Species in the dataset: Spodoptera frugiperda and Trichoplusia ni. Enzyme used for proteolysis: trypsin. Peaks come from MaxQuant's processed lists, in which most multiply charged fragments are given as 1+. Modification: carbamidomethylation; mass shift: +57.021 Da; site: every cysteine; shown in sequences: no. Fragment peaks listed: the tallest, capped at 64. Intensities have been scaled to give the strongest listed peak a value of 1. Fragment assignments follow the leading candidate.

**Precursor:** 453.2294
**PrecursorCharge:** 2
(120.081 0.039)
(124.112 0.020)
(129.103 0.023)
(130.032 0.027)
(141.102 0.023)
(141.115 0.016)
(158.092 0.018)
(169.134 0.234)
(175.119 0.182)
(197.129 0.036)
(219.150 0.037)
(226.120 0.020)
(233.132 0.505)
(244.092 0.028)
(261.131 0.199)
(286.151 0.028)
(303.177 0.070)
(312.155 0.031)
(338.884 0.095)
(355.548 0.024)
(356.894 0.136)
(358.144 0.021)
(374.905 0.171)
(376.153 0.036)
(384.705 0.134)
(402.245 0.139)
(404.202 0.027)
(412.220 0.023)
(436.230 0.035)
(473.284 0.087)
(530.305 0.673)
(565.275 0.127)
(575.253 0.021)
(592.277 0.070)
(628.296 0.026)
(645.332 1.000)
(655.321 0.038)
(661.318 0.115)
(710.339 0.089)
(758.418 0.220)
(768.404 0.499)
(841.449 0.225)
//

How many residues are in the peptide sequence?
8 amino acid residues.

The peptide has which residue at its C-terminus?
The residue is arginine (R).

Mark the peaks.
y(1)+ +R 175.119
y(2)+ +Q 303.177
y(3)+ +V 402.245
y(4)+ +A 473.284
y(5)+ +G 530.305
y(6)+ +D 645.332
y(7)+ +L 758.418
b(3)+ +M[Oxidation]LD 376.153
y(1)-NH3+ 158.092
y(2)-NH3+ 286.151
b(2)-CH4SO+ 197.129
b(3)-CH4SO+ 312.155
b(3)-H2O+ 358.144
a(2)+ 233.132
int DGA 244.092

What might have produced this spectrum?
1. M[Oxidation]LDGAVQR 99%

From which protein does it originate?
DNA helicase (LOC118267387, A0A9R0D1R2, Spodoptera frugiperda), residues 1448 to 1455; number of other genes with the same peptide: 2.

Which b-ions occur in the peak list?
b3.

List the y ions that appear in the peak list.
y1, y2, y3, y4, y5, y6 and y7.

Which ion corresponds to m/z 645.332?
The peak at m/z 645.332 is the ion y(6)+, which here means the last 6 residues (DGAVQR), charge 1+.